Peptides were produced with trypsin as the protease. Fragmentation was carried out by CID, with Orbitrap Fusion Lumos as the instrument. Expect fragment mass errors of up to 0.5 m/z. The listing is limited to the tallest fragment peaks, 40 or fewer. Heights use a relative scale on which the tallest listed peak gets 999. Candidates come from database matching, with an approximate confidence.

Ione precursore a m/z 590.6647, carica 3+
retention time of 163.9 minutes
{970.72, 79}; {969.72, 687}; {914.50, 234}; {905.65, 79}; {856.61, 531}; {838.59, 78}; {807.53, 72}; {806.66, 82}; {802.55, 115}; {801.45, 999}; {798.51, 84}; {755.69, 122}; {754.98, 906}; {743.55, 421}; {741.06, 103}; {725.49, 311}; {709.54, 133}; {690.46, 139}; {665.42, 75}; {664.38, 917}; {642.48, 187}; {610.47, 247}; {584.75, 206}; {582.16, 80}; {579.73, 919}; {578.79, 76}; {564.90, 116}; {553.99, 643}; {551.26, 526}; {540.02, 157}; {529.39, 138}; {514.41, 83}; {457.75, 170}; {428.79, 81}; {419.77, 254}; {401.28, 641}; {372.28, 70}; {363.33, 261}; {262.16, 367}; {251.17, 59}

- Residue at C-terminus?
  R = arginine.

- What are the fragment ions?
    801.45 y6
  664.38 y5
  754.98 b11++
  969.72 b7
  553.99 b8++
  401.28 y6++
  856.61 b6
  551.26 y4
  743.55 b5
  262.16 y2
  725.49 b5-H2O
  419.77 b6-H2O++
  610.47 b9++
  914.50 y7
  584.75 p-H2O+++
  642.48 b4
  457.75 y7++
  690.46 b10++
  529.39 b3
  564.90 y9++
  802.55 y6 M+1
  798.51 b12++
  514.41 y8++
  428.79 b6++
  970.72 b7 M+1
  838.59 b6-H2O
  665.42 y5 M+1
  372.28 b5++

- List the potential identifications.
  - (tmt)-GELITLLHLC(cam)ESR - 0.99

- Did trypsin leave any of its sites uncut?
  None.

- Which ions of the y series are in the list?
  y2, y4, y5, y6, y7, y8 and y9.